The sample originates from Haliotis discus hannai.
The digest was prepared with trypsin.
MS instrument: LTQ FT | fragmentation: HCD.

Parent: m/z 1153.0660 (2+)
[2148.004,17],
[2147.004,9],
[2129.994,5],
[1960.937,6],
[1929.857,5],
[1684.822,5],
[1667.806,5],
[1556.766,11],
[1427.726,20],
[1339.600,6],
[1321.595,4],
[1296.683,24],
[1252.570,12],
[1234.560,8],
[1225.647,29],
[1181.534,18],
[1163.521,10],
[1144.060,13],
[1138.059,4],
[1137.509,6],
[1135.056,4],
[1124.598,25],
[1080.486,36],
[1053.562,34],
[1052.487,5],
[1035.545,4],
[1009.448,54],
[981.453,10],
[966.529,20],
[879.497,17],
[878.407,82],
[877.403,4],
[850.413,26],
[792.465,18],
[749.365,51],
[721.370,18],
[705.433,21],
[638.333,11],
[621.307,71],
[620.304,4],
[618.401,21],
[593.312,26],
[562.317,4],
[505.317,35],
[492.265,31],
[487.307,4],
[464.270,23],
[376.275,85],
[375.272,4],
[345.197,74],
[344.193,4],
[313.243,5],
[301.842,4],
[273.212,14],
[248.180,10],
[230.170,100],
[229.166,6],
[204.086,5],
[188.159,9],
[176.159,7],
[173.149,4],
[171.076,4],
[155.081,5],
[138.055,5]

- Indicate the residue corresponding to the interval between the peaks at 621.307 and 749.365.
  The distance between the peaks is 128.058, which fits the residue mass of glutamine (Q), 128.059.

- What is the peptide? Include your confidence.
  #1 [TMT6plex]-DFEQEM[Oxidation]ATAASSSSLEK[TMT6plex] (99%)

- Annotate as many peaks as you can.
  y1 376.28, y2 505.32, y3 618.40, y4 705.43, y5 792.47, y6 879.50, y7 966.53, y12 1427.73, y13 1556.77, y14 1684.82, y16 1960.94, b1 345.20, b2 492.27, b3 621.31, b4 749.37, b5 878.41, b10 1339.60, b16 1929.86, y2-H2O 487.31, y14-NH3 1667.81, b10-H2O 1321.60, a2 464.27, a3 593.31, a4 721.37, a5 850.41, precursor-H2O++ 1144.06, whole tag 230.17

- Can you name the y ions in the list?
  y1, y2, y3, y4, y5, y6, y7, y12, y13, y14 and y16.

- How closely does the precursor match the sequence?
  The theoretical value, m/z 1153.0671, yields a relative error of -1.0 ppm.

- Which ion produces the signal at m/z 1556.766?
  The ion at m/z 1556.766 is y13, corresponding to the last 13 residues (EMATAASSSSLEK), charge 1+.

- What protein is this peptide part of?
  Actin (Q6U1K1), residues 223 to 239.